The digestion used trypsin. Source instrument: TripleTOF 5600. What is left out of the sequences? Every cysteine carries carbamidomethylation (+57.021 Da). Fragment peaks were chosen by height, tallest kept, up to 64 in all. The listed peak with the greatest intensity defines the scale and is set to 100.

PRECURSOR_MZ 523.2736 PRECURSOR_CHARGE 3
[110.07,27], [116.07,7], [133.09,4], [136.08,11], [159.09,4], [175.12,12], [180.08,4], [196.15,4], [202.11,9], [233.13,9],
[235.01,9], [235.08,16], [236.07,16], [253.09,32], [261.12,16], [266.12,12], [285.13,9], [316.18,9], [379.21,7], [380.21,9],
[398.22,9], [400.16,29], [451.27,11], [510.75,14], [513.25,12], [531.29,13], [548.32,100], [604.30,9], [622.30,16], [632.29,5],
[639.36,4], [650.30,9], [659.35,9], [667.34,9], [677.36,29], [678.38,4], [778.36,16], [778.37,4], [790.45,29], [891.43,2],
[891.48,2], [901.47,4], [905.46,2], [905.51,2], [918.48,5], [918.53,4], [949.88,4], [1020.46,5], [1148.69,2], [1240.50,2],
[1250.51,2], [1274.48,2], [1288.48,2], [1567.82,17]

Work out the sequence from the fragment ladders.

The precursor, m/z 523.2736 with charge state 3+, has neutral mass 1566.799 Da.

y-ion ladder, read starting at the C-terminus, from H2O plus a proton (19.018):
y1 175.12: +156.10 = R
y3 451.27: +276.15 = a mass that would fit L/I + Y
y4 548.32: +97.05 = P
y5 677.36: +129.04 = E
y6 790.45: +113.09 = L/I
Gap between the last y ion and the whole peptide (MH+): 777.36 = a gap (residues unknown)

b series (read from the N-terminus; start 1.007, a proton):
b2 253.09: +252.08 = a mass that would fit D + H
b3 400.16: +147.07 = F
b4 513.25: +113.09 = L/I
b5 650.30: +137.05 = H
b6 778.36: +128.06 = Q
b7 891.43: +113.07 = L/I

Combined: <gap 252.08>FLHQLEP<gap 276.15>R. These steps give only the mass of each gap. Leu and Ile weigh the same, so both are written L.

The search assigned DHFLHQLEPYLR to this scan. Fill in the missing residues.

252.08 Da is DH, whose residues add up to 252.086.
276.15 Da is YL, whose residues add up to 276.147.
Total: 1566.794 Da calculated, 1566.799 Da from the precursor.

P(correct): 99%
Peaks accounted for:
mz,ion
110.07,imm. H
136.08,imm. Y
175.12,y1
235.08,b2-H2O
253.09,b2
261.12,internal PY
379.21,internal LHQ
398.22,internal HFL
400.16,b3
451.27,y3
510.75,b8²⁺
513.25,b4
531.29,y4-NH3
548.32,y4
632.29,b5-H2O
650.30,b5
659.35,y5-H2O
677.36,y5
778.36,b6
790.45,y6
891.43,b7
901.47,y7-NH3